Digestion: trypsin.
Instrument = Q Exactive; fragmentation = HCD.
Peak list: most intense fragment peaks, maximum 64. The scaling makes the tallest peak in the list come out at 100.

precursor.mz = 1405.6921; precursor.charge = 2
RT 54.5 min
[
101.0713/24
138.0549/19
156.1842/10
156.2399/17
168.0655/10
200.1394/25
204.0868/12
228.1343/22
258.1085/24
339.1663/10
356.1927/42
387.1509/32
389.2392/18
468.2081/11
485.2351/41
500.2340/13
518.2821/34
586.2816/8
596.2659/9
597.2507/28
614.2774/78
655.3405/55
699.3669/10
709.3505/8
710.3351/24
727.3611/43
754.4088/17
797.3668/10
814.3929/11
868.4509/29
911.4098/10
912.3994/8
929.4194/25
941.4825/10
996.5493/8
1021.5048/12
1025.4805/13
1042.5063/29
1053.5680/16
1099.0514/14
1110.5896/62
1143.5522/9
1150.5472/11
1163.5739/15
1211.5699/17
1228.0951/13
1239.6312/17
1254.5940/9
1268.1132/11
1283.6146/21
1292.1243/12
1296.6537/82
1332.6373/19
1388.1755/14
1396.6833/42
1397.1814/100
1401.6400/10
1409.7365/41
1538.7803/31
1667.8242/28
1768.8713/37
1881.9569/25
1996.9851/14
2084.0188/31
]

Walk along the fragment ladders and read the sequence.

Precursor record: m/z 1405.6921 | charge 2+ | neutral mass 2809.370 Da.

Reading the y ions from the C-terminus, with water plus a proton (19.018) as the start:
y 389.2392: +370.2214 = a stretch of undetermined residues
y 518.2821: +129.0429 = E
y 655.3405: +137.0584 = H
y 754.4088: +99.0683 = V
y 868.4509: +114.0421 = N
y 996.5493: +128.0984 = K
y 1053.5680: +57.0187 = G
y 1110.5896: +57.0216 = G
y 1239.6312: +129.0416 = E
y 1296.6537: +57.0225 = G
y 1409.7365: +113.0828 = L/I
y 1538.7803: +129.0438 = tentatively E
y 1667.8242: +129.0439 = E
y 1768.8713: +101.0471 = T
y 1881.9569: +113.0856 = L/I
y 1996.9851: +115.0282 = D
y 2084.0188: +87.0337 = S
Taking the last y ion from MH+ leaves 726.36 = a stretch of undetermined residues

Beginning at a proton (1.007), read the b ions from the N-terminus:
b2 228.1343: +227.1270 = a gap, perhaps A + R, or L/I + N, or Q + V
b3 356.1927: +128.0584 = Q
b4 485.2351: +129.0424 = E
b5 614.2774: +129.0423 = E
b6 727.3611: +113.0837 = L/I
b7 814.3929: +87.0318 = S
b8 929.4194: +115.0265 = D
b9 1042.5063: +113.0869 = L/I
b10 1143.5522: +101.0459 = T
b12 1401.6400: +258.0878 = tentatively E + E

These singly charged ions give only part of the sequence: {227.1270}QEELSDLTE{129.0438}LGEGGKNVHE{370.2214}. L = Leu or Ile.

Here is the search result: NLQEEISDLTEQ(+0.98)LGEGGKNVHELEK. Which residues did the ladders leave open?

227.1270 Da is NL, whose residues add up to 227.127.
129.0438 Da is Q(+0.98), whose residues add up to 129.043.
370.2214 Da is LEK, whose residues add up to 370.222.
Whole peptide: calculated 2809.362 Da, measured 2809.370.

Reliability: 99%
Fragment matches: 101.0713: immonium Q, 200.1394: a2+, 228.1343: b2+, 258.1085: internal-QE, 339.1663: b3-NH3+, 356.1927: b3+, 387.1509: internal-QEE, 389.2392: y3+, 468.2081: b4-NH3+, 485.2351: b4+, 500.2340: internal-LQEE, 518.2821: y4+, 586.2816: a5+, 596.2659: b5-H2O+, 597.2507: b5-NH3+, 614.2774: b5+, 655.3405: y5+, 699.3669: a6+, 709.3505: b6-H2O+, 710.3351: b6-NH3+, 727.3611: b6+, 754.4088: y6+, 797.3668: b7-NH3+, 814.3929: b7+, 868.4509: y7+, 911.4098: b8-H2O+, 912.3994: b8-NH3+, 929.4194: b8+, 941.4825: y17++, 996.5493: y8+, 1025.4805: b9-NH3+, 1042.5063: b9+, 1053.5680: y9+, 1099.0514: y20++, 1110.5896: y10+, 1143.5522: b10+, 1163.5739: y21++, 1211.5699: b22++, 1228.0951: y22++, 1239.6312: y11+, 1254.5940: b11-H2O+, 1268.1132: b23++, 1283.6146: y23-NH3++, 1292.1243: y23++, 1296.6537: y12+, 1332.6373: b24++, 1396.6833: parent-H2O++, 1397.1814: parent-NH3++, 1401.6400: b12+, 1409.7365: y13+, 1538.7803: y14+, 1667.8242: y15+, 1768.8713: y16+, 1881.9569: y17+, 1996.9851: y18+, 2084.0188: y19+